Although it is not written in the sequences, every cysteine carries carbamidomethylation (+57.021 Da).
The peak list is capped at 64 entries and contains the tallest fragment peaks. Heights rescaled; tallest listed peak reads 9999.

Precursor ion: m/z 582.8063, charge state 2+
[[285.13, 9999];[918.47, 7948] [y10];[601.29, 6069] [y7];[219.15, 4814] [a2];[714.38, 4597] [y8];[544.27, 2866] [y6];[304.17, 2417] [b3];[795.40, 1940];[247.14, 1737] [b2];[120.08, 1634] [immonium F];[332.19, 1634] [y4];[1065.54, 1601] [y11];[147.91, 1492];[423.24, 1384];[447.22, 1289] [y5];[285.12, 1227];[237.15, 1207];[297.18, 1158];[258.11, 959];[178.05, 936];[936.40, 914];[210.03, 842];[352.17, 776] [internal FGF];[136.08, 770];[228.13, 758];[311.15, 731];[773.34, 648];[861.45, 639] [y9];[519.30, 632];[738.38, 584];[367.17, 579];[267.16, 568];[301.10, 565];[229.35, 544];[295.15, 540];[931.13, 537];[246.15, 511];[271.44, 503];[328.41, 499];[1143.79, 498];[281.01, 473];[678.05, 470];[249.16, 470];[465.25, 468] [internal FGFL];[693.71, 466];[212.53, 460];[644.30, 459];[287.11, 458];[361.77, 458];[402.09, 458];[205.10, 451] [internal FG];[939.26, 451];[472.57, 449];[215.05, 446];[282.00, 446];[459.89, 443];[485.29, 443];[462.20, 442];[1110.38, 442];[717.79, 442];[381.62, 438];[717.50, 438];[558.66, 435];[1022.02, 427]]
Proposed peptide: VFGFLGPN(deam)GAGK (very high, 99%)
Chemical formula: C55H81N13O15
Error: +0.5 ppm
Intensity explained: 48%
Bonds covered: 8 of 11
Source protein: ABC transporter, ATP-binding protein (cbdbA1715, A0A916NZX0)
Species: Dehalococcoides mccartyi
Residues the ladder does not order: G9-K12

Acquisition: In terms of species, the sample is from Dehalococcoides mccartyi CBDB1. Recorded for this sample: strain: CBDB1; material: cells; medium: carbonate-buffered synthetic medium with acetate, hydrogen and 1,2,3-trichlorobenzene. Proteins were digested with trypsin.